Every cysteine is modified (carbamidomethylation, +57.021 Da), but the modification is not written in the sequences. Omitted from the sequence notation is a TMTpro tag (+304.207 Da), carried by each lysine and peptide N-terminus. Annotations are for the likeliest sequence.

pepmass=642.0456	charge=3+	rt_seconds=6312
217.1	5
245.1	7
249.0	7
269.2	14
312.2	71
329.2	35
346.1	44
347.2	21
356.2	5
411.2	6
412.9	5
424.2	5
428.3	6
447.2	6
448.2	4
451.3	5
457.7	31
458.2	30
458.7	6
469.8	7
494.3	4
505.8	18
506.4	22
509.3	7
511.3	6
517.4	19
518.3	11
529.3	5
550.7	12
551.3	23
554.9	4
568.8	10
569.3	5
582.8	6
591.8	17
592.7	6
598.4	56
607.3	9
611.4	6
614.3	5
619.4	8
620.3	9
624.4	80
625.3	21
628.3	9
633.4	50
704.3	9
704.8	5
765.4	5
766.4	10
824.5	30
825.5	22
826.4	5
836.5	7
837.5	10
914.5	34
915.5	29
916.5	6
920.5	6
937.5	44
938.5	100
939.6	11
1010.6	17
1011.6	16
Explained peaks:
704.3  y(6)
914.5  y(8) +PL
457.7  y(8)(2+)
550.7  y(9)(2+) +W
607.3  y(10)(2+) +L
517.4  b(2) +LV
614.3  b(3) +P
824.5  b(5) +PL
1010.6  b(6) +W
Candidates, best first:
  LVPPLWPLDEATLR (confidence 90%)
Chemical formula: C85[13C]7H147N19[15N]2O23
Calculated monoisotopic mass: 1923.1154 Da
Mass error: -0.2 ppm
Matched intensity: 15%
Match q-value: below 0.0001
Protein match: alanine--tRNA ligase (KY5_1414, A0A291Q499)
Protein positions: 247-260
Measured neutral mass: 1923.115 Da
Order not fixed by the main ion series: L1-V2, P7-L8, D9-R14

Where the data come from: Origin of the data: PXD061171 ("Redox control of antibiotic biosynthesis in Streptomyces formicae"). The sample is from Streptomyces formicae. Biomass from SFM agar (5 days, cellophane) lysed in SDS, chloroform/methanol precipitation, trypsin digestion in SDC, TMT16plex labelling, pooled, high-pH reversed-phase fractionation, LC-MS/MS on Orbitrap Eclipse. Experimental condition: material: whole-cell biomass; medium: SFM agar; time: 5 days growth. Proteolytic enzyme: trypsin. Measured on Orbitrap Eclipse (CID). Low-resolution MS/MS; allow 0.5 m/z on fragment masses.